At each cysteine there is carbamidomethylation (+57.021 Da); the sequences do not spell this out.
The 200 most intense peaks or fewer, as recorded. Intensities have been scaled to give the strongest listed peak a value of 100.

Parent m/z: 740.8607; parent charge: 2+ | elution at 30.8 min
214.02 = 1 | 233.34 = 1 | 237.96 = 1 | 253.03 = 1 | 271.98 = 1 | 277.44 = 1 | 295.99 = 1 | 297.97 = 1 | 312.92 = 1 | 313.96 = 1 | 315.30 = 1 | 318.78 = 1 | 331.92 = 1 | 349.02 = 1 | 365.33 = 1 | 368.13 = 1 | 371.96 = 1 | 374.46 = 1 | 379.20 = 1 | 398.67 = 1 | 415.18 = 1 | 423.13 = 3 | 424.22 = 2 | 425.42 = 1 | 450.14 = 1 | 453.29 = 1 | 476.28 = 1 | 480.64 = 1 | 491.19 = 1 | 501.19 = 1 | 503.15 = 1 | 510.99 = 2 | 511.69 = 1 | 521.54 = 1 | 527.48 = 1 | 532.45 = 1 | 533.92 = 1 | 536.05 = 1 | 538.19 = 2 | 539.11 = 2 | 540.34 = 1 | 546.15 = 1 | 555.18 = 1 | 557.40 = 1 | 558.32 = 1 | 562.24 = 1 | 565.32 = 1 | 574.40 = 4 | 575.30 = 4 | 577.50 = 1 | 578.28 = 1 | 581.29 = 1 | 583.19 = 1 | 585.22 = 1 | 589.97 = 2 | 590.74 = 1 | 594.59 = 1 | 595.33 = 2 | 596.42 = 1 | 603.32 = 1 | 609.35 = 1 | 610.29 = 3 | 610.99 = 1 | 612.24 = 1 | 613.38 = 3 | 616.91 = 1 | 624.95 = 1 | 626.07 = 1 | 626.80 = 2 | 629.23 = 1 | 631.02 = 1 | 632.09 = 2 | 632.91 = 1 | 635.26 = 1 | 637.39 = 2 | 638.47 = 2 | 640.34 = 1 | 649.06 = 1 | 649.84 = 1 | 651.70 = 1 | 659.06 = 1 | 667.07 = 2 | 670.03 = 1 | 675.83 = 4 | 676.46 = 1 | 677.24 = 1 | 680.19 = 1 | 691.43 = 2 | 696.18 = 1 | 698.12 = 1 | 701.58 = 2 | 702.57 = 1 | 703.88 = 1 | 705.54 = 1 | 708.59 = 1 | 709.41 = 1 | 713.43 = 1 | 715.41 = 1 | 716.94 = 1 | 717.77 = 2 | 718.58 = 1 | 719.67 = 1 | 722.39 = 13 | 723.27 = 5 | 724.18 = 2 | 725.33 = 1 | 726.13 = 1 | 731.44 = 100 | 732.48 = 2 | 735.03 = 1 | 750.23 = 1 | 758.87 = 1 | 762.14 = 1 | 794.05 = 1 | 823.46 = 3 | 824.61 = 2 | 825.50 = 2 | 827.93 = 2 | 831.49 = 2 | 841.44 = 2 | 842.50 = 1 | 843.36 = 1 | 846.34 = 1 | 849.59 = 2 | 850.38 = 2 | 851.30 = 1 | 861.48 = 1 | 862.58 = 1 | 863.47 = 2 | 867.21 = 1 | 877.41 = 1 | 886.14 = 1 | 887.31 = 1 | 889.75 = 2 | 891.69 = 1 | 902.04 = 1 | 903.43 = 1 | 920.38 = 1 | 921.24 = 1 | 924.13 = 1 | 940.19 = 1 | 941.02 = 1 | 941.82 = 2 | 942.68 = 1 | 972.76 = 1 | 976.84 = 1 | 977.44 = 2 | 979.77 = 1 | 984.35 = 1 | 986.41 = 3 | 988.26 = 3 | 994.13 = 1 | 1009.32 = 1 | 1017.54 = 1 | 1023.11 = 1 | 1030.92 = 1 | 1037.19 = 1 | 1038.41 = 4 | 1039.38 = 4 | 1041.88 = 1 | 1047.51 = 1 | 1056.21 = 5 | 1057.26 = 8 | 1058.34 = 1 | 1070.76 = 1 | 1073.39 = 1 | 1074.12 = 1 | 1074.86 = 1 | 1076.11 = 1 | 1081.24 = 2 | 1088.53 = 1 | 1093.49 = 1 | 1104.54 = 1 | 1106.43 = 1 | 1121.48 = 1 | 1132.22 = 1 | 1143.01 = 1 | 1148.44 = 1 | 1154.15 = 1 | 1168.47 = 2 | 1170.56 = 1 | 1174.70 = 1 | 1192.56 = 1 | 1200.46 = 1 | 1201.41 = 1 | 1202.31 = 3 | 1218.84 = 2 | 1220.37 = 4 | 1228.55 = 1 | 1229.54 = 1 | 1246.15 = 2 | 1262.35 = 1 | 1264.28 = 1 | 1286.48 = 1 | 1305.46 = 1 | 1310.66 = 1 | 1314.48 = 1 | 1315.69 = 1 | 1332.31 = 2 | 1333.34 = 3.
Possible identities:
#1 VNVSSMLDGPGNYK (confidence 0.99)
Calculated mass: 1479.7028 Da
Mass error: +2.7 ppm
Matched intensity: 31%
Backbone bonds with an ion: 2 of 13
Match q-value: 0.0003
Protein: Glycosyl hydrolase family 98 putative carbohydrate-binding module domain-containing protein (Amuc_0026, B2UL84)
Precursor neutral mass: 1479.707 Da
Labelled peaks: 731.44 b(7), 977.44 y(9)-NH3, 1039.38 b(11)-H2O, 1168.47 y(11)

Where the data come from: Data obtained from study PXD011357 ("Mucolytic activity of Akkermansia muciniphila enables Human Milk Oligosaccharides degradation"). The biological source of the sample is Akkermansia muciniphila ATCC BAA-835. Sample details: strain: Muc T (ATCC BAA-835); material: cells; genotype: wild type; medium: basal medium with 0.5% purified mucin; time: 15 h. The proteins were cleaved with trypsin. Fragmentation: CID; instrument: LTQ Orbitrap. Low-resolution MS/MS; allow 0.5 m/z on fragment masses.